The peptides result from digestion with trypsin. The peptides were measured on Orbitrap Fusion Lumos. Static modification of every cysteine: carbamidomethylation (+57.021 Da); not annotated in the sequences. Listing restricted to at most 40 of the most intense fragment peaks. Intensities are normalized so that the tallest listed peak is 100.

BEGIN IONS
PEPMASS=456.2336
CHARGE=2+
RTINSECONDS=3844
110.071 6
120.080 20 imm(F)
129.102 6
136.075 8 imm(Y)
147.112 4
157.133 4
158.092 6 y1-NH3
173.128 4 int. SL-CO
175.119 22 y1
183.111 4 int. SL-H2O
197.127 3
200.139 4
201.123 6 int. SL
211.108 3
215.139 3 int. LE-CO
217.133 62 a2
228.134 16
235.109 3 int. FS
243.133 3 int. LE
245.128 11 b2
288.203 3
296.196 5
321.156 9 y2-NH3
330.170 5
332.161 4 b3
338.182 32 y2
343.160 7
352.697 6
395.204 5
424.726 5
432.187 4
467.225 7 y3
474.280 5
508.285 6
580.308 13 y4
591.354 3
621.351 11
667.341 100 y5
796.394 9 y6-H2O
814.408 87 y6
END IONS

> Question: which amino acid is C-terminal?
That is arginine (R).

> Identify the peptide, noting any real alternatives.
PFSLEYR, 0.99

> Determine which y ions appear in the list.
y1, y2, y3, y4, y5 and y6.

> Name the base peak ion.
What appears at m/z 667.341 is y5, namely the last 5 residues (SLEYR), charge 1+.